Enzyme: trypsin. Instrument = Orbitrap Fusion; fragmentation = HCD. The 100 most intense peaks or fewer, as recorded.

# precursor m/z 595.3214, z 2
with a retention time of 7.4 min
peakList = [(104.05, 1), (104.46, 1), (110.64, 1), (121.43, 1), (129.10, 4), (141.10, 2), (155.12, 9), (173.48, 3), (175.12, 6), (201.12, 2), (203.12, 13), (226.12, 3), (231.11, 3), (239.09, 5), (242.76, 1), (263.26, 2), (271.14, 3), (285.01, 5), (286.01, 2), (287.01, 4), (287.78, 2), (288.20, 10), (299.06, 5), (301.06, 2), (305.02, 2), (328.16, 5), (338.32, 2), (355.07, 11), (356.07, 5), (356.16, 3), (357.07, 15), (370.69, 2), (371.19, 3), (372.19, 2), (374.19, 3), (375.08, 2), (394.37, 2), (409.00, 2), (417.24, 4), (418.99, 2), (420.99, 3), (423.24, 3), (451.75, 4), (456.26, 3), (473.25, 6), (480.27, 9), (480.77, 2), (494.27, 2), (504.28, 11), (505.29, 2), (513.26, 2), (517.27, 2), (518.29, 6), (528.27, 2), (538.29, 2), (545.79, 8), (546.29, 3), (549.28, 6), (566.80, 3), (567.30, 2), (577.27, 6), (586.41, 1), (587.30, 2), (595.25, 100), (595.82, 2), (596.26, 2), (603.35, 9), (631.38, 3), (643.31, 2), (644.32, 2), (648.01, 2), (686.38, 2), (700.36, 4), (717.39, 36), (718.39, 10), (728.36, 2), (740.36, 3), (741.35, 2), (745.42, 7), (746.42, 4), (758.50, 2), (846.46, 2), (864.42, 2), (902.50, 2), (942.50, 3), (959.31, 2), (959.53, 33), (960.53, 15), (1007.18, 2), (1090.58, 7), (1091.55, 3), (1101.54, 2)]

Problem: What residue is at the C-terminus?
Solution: Arginine (R).

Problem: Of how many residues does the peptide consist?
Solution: It contains 9 residues.

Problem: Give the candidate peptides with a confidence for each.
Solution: VMK(gg)NVSEIR
Chance of being right: 0.99

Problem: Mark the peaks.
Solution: M immonium 104.05; y1 175.12; a2 203.12; b2 231.11; y2 288.20; int(MK(gg)) 374.19; y3 417.24; int(K(gg)NV) 456.26; b3 473.25; y7^2 480.27; y4 504.28; y4 iso1 505.29; y8^2 545.79; y8^2 iso1 546.29; b4 587.30; y5 603.35; y6-17 700.36; y6 717.39; y6 iso1 718.39; y7-17 942.50; y7 959.53; y7 iso1 960.53; y8 1090.58

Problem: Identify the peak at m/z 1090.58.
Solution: You are looking at y8 at m/z 1090.58, which corresponds to the last 8 residues (MKNVSEIR), charge 1+.

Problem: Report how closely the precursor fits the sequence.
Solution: We calculate m/z 595.3215, so the error is -0.2 ppm.

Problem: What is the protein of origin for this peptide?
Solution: Cytochrome P450 2E1 (Cyp2e1, Q05421), residues 235 to 243.

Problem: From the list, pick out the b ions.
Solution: b2, b3 and b4.